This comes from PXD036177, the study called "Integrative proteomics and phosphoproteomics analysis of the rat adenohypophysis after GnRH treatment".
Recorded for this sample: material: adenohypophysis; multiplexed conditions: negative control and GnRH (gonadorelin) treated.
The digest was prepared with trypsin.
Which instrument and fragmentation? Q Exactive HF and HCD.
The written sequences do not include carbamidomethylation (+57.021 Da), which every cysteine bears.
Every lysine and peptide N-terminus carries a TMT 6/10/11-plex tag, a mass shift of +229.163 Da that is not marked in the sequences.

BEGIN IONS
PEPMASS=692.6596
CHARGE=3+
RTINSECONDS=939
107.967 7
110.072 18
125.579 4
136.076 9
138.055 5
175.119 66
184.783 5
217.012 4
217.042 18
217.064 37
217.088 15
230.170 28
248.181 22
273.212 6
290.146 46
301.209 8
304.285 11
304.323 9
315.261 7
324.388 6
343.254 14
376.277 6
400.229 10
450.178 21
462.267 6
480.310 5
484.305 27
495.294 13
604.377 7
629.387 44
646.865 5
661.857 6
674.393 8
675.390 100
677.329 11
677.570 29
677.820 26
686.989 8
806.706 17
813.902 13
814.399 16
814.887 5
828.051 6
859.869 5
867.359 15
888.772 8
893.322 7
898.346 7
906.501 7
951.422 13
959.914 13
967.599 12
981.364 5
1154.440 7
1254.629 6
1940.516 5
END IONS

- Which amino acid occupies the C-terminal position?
  Arginine, i.e. R.

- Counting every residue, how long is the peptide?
  A total of 15 residues.

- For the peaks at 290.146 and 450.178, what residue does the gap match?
  The two peaks differ by 160.032; this matches cysteine (C) with carbamidomethylation, residue mass 160.031.

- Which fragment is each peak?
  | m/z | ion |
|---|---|
| 110.072 | imm(H) |
| 136.076 | imm(Y) |
| 175.119 | y1 |
| 230.170 | whole tag |
| 290.146 | y2 |
| 315.261 | a1 |
| 343.254 | b1 |
| 450.178 | y3 |
| 462.267 | b6++ |
| 480.310 | b2 |
| 686.989 | precursor-NH3+++ |
| 813.902 | b12++ |
| 814.399 | b12++ iso1 |
| 867.359 | y14++ |
| 893.322 | y7 |
| 906.501 | b6-NH3 |
| 951.422 | b14++ |

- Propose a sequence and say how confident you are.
  #1 IHTGERPYACPDCDR	confident

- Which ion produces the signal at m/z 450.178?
  Identity of m/z 450.178: y3 - the last 3 residues (CDR), charge 1+.

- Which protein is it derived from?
  DNA-binding protein REPIN1 (Repin1, Q68H95), residues 489 to 503.